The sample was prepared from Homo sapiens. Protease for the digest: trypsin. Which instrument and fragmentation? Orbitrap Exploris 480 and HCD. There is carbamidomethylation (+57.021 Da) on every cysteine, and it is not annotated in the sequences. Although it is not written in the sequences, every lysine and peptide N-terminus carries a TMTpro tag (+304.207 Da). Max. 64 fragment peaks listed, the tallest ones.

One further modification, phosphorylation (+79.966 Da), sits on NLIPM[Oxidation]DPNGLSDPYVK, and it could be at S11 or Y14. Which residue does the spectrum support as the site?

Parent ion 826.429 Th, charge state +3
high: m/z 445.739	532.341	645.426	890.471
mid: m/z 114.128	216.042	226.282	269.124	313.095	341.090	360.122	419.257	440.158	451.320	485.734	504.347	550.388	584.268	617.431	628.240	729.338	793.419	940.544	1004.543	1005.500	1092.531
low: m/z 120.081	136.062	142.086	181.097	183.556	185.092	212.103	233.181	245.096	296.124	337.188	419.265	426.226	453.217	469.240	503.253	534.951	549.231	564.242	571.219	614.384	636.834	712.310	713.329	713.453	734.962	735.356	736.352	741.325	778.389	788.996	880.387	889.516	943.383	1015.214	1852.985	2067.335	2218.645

Y14, not S11, is consistent with y4²⁺ at 445.739, y3 at 793.419 and y4 at 890.471. The site of modification is Y14; the peptide is NLIPM[Oxidation]DPNGLSDPY[Phospho]VK.

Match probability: 99%
Assigned peaks:
- y1, 451.320
- y2, 550.388
- y3, 793.419
- y4, 890.471
- y4²⁺, 445.739
- y5, 1005.500
- y5²⁺, 503.253
- y6, 1092.531
- b1, 419.257
- b2, 532.341
- b3, 645.426
- b5, 889.516
- b6, 1004.543
- b6-CH4SO, 940.544
- a2, 504.347
- a3, 617.431
- internal-PN, 212.103
- internal-PM[Oxidation], 245.096
- internal-PNG, 269.124
- internal-PY[Phospho]-CO, 313.095
- internal-PY[Phospho], 341.090
- internal-PM[Oxidation]D, 360.122
- internal-PY[Phospho]V, 440.158
- internal-PNGLS, 469.240
- internal-PM[Oxidation]DPN, 571.219
- internal-PNGLSD, 584.268
- internal-PM[Oxidation]DPNG, 628.240
- imm Y(ph), 216.042